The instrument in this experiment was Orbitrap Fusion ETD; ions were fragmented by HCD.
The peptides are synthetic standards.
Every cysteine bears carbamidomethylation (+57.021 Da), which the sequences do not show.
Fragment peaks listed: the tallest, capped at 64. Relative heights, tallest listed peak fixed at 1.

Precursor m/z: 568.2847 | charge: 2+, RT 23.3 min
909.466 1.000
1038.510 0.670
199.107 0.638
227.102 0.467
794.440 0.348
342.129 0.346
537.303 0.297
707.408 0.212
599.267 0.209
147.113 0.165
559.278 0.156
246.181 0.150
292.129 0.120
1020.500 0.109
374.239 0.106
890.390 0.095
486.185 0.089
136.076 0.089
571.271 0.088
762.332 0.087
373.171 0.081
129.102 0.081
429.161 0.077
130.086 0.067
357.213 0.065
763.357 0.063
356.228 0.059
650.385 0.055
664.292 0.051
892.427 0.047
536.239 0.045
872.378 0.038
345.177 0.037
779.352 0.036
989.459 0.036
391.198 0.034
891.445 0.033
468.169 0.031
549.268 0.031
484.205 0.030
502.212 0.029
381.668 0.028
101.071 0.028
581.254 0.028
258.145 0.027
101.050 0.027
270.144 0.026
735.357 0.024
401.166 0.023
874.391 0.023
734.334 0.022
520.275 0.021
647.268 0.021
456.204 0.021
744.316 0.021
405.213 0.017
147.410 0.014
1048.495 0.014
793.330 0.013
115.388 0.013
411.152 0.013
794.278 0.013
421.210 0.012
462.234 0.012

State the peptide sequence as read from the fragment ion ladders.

With m/z 568.2847 and charge 2+, the precursor has a neutral mass of 1134.555 Da.

y ions in order from the C-terminus, measured from water plus a proton (19.018):
y1 147.113: +128.095 = K
y2 246.181: +99.068 = V
y3 374.239: +128.058 = Q
y4 537.303: +163.064 = Y
y5 650.385: +113.082 = L/I
y6 707.408: +57.023 = G
y7 794.440: +87.032 = S
y8 909.466: +115.026 = D
y9 1038.510: +129.044 = E
Remaining mass between the last y ion and MH+: 97.05 = P

We read the b series from the N-terminus, starting from a proton (1.007):
b2 227.102: +226.095 = a gap consistent with E + P
b3 342.129: +115.027 = D
b4 429.161: +87.032 = S
b5 486.185: +57.024 = G
b6 599.267: +113.082 = L/I
b7 762.332: +163.065 = Y
b8 890.390: +128.058 = Q
b9 989.459: +99.069 = V
Between the last b ion and the whole peptide (MH+ - H2O): 128.09 = K

This spectrum was matched to PEDSGIYQVK, which has a computed mass of 1134.556 Da. The ladders do not distinguish L from I.

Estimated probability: 99%
Ions assigned: 101.071 Imm-Q, 129.102 y(1)-H2O, 130.086 y(1)-NH3, 136.076 Imm-Y, 147.113 y(1), 199.107 a(2), 227.102 b(2), 246.181 y(2), 258.145 internal SGI, 292.129 internal YQ, 342.129 b(3), 356.228 y(3)-H2O, 357.213 y(3)-NH3, 373.171 internal DSGI, 374.239 y(3), 391.198 internal YQV, 401.166 a(4), 405.213 internal IYQ, 411.152 b(4)-H2O, 421.210 internal SGIY, 429.161 b(4), 462.234 internal GIYQ, 468.169 b(5)-H2O, 486.185 b(5), 520.275 y(4)-NH3, 537.303 y(4), 559.278 precursor-H2O 2+, 571.271 a(6), 581.254 b(6)-H2O, 599.267 b(6), 650.385 y(5), 707.408 y(6), 734.334 a(7), 744.316 b(7)-H2O, 762.332 b(7), 794.440 y(7), 872.378 b(8)-H2O, 890.390 b(8), 909.466 y(8), 989.459 b(9), 1020.500 y(9)-H2O, 1038.510 y(9)